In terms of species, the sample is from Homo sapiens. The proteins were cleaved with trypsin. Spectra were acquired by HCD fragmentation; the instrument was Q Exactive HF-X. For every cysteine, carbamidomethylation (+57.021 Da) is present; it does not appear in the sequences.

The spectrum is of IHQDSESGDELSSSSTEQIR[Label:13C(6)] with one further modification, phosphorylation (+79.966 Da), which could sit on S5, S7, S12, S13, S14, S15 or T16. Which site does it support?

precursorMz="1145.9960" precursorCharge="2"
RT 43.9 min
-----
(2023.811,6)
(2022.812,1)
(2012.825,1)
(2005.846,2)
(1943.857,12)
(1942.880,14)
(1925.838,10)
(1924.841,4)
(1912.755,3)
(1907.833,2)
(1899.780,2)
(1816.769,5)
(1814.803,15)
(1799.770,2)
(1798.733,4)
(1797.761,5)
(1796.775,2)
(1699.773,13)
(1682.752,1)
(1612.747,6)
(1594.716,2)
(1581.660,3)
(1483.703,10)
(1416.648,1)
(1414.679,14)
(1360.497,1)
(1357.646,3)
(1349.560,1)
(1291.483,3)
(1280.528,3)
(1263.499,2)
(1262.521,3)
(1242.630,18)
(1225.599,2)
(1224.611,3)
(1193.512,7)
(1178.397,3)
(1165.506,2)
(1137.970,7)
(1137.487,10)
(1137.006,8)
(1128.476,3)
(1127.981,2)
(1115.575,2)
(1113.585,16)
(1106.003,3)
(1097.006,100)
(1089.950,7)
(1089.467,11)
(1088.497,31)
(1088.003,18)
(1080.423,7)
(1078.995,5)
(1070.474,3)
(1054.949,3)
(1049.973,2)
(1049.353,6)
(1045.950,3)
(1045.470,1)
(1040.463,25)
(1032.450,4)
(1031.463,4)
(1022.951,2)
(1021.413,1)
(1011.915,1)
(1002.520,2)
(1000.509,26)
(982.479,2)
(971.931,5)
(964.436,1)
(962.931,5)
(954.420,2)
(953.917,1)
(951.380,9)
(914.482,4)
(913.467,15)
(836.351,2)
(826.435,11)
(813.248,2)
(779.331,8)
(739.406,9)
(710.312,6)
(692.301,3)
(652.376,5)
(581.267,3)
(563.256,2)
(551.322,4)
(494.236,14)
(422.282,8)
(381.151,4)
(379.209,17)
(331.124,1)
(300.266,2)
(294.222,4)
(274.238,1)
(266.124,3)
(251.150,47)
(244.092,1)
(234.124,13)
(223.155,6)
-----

ion(s): b5 at 581.267, b6 at 710.312 and y14 at 1581.660 | fits: S7 | does not fit: S5. y9 at 1000.509, y10 at 1113.585 and y11 at 1242.630 can be explained by S7 but not by S12. The site that agrees with y9 at 1000.509, y10 at 1113.585 and y11 at 1242.630 is S7 and not S13. The location is S7: IHQDSES[Phospho]GDELSSSSTEQIR[Label:13C(6)].

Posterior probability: 0.99
Peak assignments: y2 (294.222); y3 (422.282); y4 (551.322); y5 (652.376); y6 (739.406); y7 (826.435); y8 (913.467); y9 (1000.509); y10 (1113.585); y11 (1242.630); y12 (1357.646); y13 (1414.679); y14 (1581.660); y16 (1797.761); y17 (1912.755); y19++ (1089.467); b2 (251.150); b3 (379.209); b4 (494.236); b5 (581.267); b6 (710.312); b9 (1049.353); b10 (1178.397); b11 (1291.483); y9-H2O (982.479); y11-H2O (1224.611); y11-NH3 (1225.599); y14-H3PO4 (1483.703); y15-H3PO4 (1612.747); y16-H3PO4 (1699.773); y17-H3PO4 (1814.803); y18-H3PO4 (1942.880); y18-H2O (2022.812); y18-NH3 (2023.811); y18-H3PO4++ (971.931); y18-H2O++ (1011.915); y19-H3PO4++ (1040.463); b5-H2O (563.256); b6-H2O (692.301); b7-H3PO4 (779.331); b8-H3PO4 (836.351); b9-H3PO4 (951.380); b10-H3PO4 (1080.423); b11-H3PO4 (1193.512); b12-H3PO4 (1280.528); b12-H2O (1360.497); b18-H3PO4 (1899.780); a2 (223.155); precursor-H3PO4++ (1097.006); precursor-NH3++ (1137.487); internal QD (244.092); internal HQ (266.124); internal QDS (331.124); internal HQD (381.151)